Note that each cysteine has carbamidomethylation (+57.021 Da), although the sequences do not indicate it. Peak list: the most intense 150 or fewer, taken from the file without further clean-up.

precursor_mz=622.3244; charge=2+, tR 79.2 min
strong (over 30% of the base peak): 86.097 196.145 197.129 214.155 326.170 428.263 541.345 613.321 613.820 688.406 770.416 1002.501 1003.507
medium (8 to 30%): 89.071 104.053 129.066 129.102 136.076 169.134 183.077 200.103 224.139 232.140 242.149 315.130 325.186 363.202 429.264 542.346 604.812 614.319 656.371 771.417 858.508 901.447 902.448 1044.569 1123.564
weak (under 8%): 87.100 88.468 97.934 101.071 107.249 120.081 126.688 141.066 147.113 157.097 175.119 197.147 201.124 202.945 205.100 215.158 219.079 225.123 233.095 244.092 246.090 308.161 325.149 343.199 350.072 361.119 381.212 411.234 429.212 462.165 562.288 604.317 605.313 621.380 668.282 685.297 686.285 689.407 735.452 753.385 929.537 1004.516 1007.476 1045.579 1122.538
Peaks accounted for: immonium L/I at 86.097; immonium L/I 13C at 87.100; a1 at 101.071; immonium M at 104.053; int. VG-28 at 129.102; int. VG at 157.097; int. PV-28 at 169.134; y1 at 175.119; int. PV at 197.129; int. TM-28 at 205.100; a2 at 214.155; a2 13C at 215.158; b2-18 at 224.139; b2-17 at 225.123; y2 at 232.140; int. TM at 233.095; b2 at 242.149; int. MN at 246.090; b3-18 at 325.186; b3-17 at 326.170; b3 at 343.199; int. MND at 361.119; y4-17 at 411.234; y4 at 428.263; y4 13C at 429.264; int. TMND at 462.165; y5 at 541.345; y5 13C at 542.346; precursor-18^2 at 613.321; precursor-18^2 13C at 613.820; precursor-18^2 13C2 at 614.319; y6 at 656.371; b6-18 at 685.297; b6-17 at 686.285; y7-17 at 753.385; y7 at 770.416; y7 13C at 771.417; y8 at 901.447; y8 13C at 902.448; y9 at 1002.501; y9 13C at 1003.507; y9 13C2 at 1004.516
Candidate: QITMNDLPVGR (0.99)
Calculated monoisotopic mass: 1242.6391 Da; Precursor error: -3.9 ppm; Share of listed intensity explained: 73%; Cleavages seen: 8 of 10; From protein: thioredoxin-dependent peroxiredoxin (NEMVEDRAFT_v1g188090, A7SC77); Position in protein: 188-198; Organism: Nematostella vectensis; Precursor neutral mass: 1242.634 Da; Stretches of unproven order: Q1-I2, P8-V9

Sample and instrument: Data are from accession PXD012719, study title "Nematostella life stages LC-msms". This one is from Nematostella vectensis. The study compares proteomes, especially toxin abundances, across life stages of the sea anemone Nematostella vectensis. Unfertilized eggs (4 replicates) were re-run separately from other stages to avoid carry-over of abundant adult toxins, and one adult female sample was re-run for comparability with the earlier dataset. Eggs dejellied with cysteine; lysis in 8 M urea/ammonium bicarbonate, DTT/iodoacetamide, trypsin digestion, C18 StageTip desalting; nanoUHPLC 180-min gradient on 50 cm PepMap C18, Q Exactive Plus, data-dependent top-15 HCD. The enzyme used for digestion was trypsin. The spectra were recorded with HCD fragmentation.